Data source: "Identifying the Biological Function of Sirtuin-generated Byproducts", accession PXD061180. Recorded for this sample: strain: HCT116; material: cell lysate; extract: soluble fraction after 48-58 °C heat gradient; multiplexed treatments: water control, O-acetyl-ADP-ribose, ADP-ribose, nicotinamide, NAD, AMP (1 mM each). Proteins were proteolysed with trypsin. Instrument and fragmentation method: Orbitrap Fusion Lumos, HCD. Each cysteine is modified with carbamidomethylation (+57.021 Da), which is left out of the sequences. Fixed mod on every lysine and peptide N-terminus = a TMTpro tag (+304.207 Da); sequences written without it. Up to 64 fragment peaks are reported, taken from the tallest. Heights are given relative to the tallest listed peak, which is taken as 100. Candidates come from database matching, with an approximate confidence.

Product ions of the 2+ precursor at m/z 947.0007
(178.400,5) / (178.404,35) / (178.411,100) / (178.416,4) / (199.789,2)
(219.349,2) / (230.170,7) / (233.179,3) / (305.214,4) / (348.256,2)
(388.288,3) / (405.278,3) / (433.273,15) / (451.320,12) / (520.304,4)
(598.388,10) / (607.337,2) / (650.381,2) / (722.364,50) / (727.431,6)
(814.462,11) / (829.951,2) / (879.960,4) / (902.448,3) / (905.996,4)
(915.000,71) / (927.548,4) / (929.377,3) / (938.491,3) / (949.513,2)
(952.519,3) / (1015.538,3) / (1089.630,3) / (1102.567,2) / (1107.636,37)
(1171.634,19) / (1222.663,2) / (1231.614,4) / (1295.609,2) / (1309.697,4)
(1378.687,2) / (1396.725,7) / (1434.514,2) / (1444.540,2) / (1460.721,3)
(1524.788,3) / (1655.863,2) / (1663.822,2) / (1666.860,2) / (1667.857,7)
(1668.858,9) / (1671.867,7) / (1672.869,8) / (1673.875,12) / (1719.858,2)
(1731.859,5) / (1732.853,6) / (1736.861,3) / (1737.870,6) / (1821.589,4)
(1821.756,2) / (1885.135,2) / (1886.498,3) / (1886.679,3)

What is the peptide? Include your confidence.
QSSDPM(ox)LSEFK
Est. probability: 99%

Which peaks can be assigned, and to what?
- 305.214: tag ion
- 405.278: a1
- 433.273: b1
- 451.320: y1
- 520.304: b2
- 598.388: y2
- 607.337: b3
- 722.364: b4
- 727.431: y3
- 814.462: y4
- 902.448: b6-CH4SO
- 915.000: precursor-CH4SO++
- 927.548: y5
- 938.491: precursor-NH3++
- 1015.538: b7-CH4SO
- 1102.567: b8-CH4SO
- 1107.636: y7-CH4SO
- 1171.634: y7
- 1222.663: y8-CH4SO
- 1231.614: b9-CH4SO
- 1295.609: b9
- 1309.697: y9-CH4SO
- 1378.687: b10-CH4SO
- 1396.725: y10-CH4SO
- 1460.721: y10

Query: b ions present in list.
b1, b2, b3, b4 and b9.

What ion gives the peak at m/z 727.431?
You are looking at y3 at m/z 727.431, which corresponds to the last 3 residues (EFK), charge 1+.

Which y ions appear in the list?
y1, y2, y3, y4, y5, y7 and y10.